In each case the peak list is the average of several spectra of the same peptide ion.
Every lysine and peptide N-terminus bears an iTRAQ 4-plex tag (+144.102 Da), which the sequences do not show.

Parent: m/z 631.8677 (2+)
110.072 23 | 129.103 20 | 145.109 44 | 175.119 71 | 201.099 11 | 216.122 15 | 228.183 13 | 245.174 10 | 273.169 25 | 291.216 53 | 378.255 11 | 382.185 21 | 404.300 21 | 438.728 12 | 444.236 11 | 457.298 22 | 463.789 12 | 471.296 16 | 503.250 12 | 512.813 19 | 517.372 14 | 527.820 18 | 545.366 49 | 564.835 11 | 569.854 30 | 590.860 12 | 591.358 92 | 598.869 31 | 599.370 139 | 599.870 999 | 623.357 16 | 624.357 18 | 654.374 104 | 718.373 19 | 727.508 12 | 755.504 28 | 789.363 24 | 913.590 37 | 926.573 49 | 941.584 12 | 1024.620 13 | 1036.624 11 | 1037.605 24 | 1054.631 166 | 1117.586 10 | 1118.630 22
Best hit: QKPLWM(+15.99)R [0.90]
PTMs: oxidation on M6; Chemical formula: C52[13C]6H95N15[15N]2O12S; Theoretical neutral mass: 1261.7209 Da; Matched intensity: 64%; Cleavages seen: 5 of 6
Fragment annotation: {"145.109": "whole tag", "175.119": "y1", "245.174": "a1", "273.169": "b1", "378.255": "b4++", "444.236": "y3-CH4SO", "471.296": "b5++", "517.372": "a2", "545.366": "b2", "599.870": "precursor-CH4SO++", "623.357": "precursor-NH3++", "654.374": "y5-CH4SO", "718.373": "y5", "727.508": "a4", "755.504": "b4", "913.590": "a5", "926.573": "y6-CH4SO", "941.584": "b5", "1024.620": "b6-CH4SO"}

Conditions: Organism: Plasmodium falciparum. Fragmentation | HCD.